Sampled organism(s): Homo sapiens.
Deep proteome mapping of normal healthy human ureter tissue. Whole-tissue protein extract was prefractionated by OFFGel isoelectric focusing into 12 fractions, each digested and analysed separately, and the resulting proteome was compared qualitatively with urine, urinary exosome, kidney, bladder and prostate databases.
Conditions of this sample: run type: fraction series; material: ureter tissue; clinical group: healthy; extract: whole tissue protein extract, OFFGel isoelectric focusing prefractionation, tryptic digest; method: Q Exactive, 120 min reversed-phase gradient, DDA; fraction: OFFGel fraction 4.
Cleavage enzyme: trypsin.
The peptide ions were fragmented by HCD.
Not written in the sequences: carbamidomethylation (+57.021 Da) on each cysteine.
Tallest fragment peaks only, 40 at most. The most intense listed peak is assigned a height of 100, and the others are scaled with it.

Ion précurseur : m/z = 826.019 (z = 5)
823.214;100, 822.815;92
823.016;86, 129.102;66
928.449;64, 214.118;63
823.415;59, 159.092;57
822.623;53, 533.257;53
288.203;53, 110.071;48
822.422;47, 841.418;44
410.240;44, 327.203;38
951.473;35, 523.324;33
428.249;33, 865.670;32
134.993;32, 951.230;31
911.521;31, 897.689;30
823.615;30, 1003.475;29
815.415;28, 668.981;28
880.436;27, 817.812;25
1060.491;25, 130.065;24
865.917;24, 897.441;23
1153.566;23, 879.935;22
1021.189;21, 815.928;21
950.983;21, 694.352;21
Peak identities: {"288.203": "y2 +LR", "694.352": "y5 +YNE", "841.418": "y6 +F", "822.422": "y12^2+", "214.118": "b2 +[+43.0058]-GI", "327.203": "b3 +L", "428.249": "b4 +T", "823.415": "y6-H2O", "410.240": "b4-H2O", "523.324": "b5-H2O", "110.071": "imm H", "159.092": "imm W"}
Peptide candidates: {"[+43.0058]-GILTLKYPIEHGIITNWDDMEKIWHHTFYNELR": "60%"}
Neutral mass: 4125.059 Da